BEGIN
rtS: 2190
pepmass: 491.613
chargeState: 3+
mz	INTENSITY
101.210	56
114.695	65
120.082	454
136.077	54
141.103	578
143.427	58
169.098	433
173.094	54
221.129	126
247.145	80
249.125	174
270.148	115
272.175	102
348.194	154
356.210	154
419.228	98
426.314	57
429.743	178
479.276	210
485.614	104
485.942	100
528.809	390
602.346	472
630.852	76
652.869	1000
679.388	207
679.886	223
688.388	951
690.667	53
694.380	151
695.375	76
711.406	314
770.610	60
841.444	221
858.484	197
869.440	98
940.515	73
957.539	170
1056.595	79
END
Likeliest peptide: PATFVVFPWRPR
ID confidence: 0.99
Modified residues: none | Calculated monoisotopic mass: 1471.8088 Da | Intensity explained: 92% | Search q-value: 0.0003 | Observed mass: 1471.817 Da | Peptide ends: one end was not made by the enzyme
Interpreted peaks: {"y_2": 272.175, "y_5": 711.406, "y_5 2+": 356.210, "y_6": 858.484, "y_6 2+": 429.743, "y_7": 957.539, "y_7 2+": 479.276, "y_8": 1056.595, "y_8 2+": 528.809, "y_9 2+": 602.346, "y_10 2+": 652.869, "y_11 2+": 688.388, "b_2": 169.098, "b_3": 270.148, "y_5-NH3": 694.380, "y_6-NH3": 841.444, "y_7-NH3": 940.515, "y_11-H2O 2+": 679.388, "a_2": 141.103, "precursor-H2O 3+": 485.614, "precursor-NH3 3+": 485.942, "int(AT)": 173.094, "int(TF-CO)": 221.129, "int(FV)": 247.145, "int(TF)": 249.125, "int(TFV)": 348.194, "int(ATFV)": 419.228, "imm. F": 120.082, "y_11-H2O 2+ isotope": 679.886}

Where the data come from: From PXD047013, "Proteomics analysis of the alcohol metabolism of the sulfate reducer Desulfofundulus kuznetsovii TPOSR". In terms of species, the sample is from Desulfofundulus sp. TPOSR. Proteins were proteolysed with trypsin. Precursors were fragmented using HCD; instrument: Orbitrap Exploris 480.